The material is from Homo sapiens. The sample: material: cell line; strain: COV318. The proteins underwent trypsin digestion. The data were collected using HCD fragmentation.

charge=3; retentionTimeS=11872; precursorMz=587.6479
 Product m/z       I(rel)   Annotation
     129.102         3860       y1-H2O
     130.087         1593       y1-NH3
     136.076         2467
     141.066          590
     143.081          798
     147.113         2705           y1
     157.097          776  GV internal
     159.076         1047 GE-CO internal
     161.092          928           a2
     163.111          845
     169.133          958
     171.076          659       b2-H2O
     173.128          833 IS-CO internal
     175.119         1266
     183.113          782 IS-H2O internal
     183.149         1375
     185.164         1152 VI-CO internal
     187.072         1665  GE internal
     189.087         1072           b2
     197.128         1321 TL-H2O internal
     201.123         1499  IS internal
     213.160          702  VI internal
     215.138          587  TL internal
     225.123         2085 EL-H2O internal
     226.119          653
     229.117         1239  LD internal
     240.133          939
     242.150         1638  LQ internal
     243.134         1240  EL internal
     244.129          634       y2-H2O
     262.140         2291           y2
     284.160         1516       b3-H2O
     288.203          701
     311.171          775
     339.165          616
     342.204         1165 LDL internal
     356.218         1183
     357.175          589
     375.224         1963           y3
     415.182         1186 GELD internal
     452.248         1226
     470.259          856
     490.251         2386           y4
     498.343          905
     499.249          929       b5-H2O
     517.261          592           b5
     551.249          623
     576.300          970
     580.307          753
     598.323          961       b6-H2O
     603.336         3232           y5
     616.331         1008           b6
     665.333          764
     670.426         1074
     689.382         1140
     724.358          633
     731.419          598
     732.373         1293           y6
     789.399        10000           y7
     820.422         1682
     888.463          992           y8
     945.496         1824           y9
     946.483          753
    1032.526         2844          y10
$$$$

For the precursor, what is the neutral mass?
The expression (m/z − 1.00728) × 3 evaluates to 1759.922 Da.

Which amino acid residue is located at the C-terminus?
Lysine [K].

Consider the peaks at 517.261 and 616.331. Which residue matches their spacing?
Spacing 99.070 -> valine (V), residue mass 99.068.

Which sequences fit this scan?
STLQSVISGVGELDLDK (almost certain)

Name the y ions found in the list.
y1, y2, y3, y4, y5, y6, y7, y8, y9 and y10.

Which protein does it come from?
Centrosomal protein of 41 kDa (CEP41, Q9BYV8), residues 137 to 153.

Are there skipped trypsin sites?
Count: 0.